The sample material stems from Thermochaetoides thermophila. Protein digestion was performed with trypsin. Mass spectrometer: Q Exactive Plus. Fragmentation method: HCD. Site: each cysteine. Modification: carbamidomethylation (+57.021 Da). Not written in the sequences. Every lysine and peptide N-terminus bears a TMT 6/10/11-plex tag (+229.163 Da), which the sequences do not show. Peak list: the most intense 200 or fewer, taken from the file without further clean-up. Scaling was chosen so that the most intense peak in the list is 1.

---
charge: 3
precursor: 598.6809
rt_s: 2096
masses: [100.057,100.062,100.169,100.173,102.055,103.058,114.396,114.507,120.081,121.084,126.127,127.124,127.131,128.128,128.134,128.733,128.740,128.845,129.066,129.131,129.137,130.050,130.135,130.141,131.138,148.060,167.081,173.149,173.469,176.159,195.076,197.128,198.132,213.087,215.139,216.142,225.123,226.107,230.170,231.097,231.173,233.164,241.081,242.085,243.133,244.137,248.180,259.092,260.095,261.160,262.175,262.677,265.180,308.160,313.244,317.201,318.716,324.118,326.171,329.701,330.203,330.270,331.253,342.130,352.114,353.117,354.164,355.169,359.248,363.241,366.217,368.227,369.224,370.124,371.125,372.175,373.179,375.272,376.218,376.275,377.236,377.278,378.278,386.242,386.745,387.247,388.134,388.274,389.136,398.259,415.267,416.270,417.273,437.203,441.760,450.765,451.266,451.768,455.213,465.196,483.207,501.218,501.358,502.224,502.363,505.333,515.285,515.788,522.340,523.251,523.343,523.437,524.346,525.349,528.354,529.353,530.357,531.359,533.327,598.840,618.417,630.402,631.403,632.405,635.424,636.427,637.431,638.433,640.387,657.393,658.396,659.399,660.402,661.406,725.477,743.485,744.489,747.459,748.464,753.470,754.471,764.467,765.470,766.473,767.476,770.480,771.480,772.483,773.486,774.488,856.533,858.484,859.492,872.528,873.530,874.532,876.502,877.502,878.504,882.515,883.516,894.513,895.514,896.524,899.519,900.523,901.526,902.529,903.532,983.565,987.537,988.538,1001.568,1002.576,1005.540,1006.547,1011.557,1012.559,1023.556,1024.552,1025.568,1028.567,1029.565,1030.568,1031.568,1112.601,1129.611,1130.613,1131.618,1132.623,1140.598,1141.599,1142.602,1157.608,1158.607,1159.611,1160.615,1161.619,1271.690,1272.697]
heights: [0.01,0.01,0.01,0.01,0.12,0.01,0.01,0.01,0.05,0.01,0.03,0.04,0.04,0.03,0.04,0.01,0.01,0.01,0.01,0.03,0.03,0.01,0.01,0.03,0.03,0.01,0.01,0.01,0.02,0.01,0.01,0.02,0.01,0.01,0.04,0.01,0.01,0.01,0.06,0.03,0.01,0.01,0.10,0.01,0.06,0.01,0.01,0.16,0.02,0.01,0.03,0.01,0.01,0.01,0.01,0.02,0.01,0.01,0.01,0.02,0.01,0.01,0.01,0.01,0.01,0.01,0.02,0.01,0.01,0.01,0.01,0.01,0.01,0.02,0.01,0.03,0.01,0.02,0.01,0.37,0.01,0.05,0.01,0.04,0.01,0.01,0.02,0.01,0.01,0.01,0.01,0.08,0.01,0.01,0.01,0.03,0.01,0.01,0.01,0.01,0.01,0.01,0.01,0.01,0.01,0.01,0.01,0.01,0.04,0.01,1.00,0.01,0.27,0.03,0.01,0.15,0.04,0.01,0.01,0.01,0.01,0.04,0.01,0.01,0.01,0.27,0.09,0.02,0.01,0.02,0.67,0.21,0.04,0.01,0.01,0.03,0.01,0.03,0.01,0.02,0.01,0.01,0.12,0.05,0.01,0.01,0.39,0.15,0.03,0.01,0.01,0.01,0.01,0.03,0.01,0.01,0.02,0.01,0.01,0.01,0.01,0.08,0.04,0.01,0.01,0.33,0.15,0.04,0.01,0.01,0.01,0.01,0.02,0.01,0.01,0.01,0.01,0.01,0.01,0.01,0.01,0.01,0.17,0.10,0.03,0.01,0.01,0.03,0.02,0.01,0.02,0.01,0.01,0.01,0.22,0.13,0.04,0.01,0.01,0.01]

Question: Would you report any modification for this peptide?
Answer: No, none.

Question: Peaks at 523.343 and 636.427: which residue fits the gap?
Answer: For a gap of 113.084, the match is leucine or isoleucine (L/I), with residue mass 113.084.

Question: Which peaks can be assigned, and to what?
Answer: 102.055 Imm-E, 103.058 Imm-E 13C, 120.081 Imm-F, 121.084 Imm-F 13C, 126.127 tag reporter, 127.124 tag reporter, 127.131 tag reporter, 128.128 tag reporter, 128.134 tag reporter, 129.131 tag reporter, 129.137 tag reporter, 130.135 tag reporter, 130.141 tag reporter, 131.138 tag reporter, 215.139 LE-CO internal, 216.142 LE-CO internal 13C, 225.123 LE-H2O internal, 230.170 cleaved tag, 231.097 EE-CO internal, 231.173 cleaved tag 13C, 233.164 IF-CO internal, 241.081 EE-H2O internal, 242.085 EE-H2O internal 13C, 243.133 LE internal, 244.137 LE internal 13C, 259.092 EE internal, 260.095 EE internal 13C, 261.160 IF internal, 262.175 y2++, 262.677 y2++ 13C, 317.201 b1, 318.716 y3++, 354.164 ELE-H2O internal, 355.169 ELE-H2O internal 13C, 359.248 y1-NH3, 370.124 EEE-H2O internal, 371.125 EEE-H2O internal 13C, 372.175 ELE internal, 373.179 ELE internal 13C, 376.275 y1, 377.278 y1 13C, 378.278 y1 13C2, 388.134 EEE internal, 388.274 a2, 389.136 EEE internal 13C, 398.259 b2-H2O, 416.270 b2, 417.273 b2 13C, 501.218 ELEE internal, 501.358 a3, 502.224 ELEE internal 13C, 502.363 a3 13C, 505.333 y2-H2O, 523.343 y2, 524.346 y2 13C, 525.349 y2 13C2, 529.353 b3, 530.357 b3 13C, 531.359 b3 13C2, 618.417 y3-H2O, 630.402 a4, 631.403 a4 13C, 632.405 a4 13C2, 636.427 y3, 637.431 y3 13C, 638.433 y3 13C2, 640.387 b4-H2O, 658.396 b4, 659.399 b4 13C, 660.402 b4 13C2, 661.406 b4 13C3, 743.485 a5, 744.489 a5 13C, 747.459 y4-H2O, 748.464 y4-H2O 13C, 753.470 b5-H2O, 754.471 b5-H2O 13C, 765.470 y4, 766.473 y4 13C, 767.476 y4 13C2, 771.480 b5, 772.483 b5 13C, 773.486 b5 13C2, 774.488 b5 13C3, 872.528 a6, 873.530 a6 13C, 874.532 a6 13C2, 876.502 y5-H2O, 877.502 y5-H2O 13C, 878.504 y5-H2O 13C2, 882.515 b6-H2O, 883.516 b6-H2O 13C, 894.513 y5, 895.514 y5 13C, 896.524 y5 13C2, 900.523 b6, 901.526 b6 13C, 902.529 b6 13C2, 903.532 b6 13C3, 1001.568 a7, 1002.576 a7 13C, 1005.540 y6-H2O, 1006.547 y6-H2O 13C, 1011.557 b7-H2O, 1012.559 b7-H2O 13C, 1023.556 y6, 1024.552 y6 13C, 1029.565 b7, 1030.568 b7 13C, 1031.568 b7 13C2, 1130.613 a8, 1131.618 a8 13C, 1132.623 a8 13C2, 1140.598 b8-H2O, 1141.599 b8-H2O 13C, 1142.602 b8-H2O 13C2, 1158.607 b8, 1159.611 b8 13C, 1160.615 b8 13C2, 1161.619 b8 13C3, 1271.690 b9, 1272.697 b9 13C

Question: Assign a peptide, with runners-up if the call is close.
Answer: SVLELEEEIFK
How sure: very high, 99%

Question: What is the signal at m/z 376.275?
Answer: Assignment for m/z 376.275: y1, i.e. the last residue (K), charge 1+.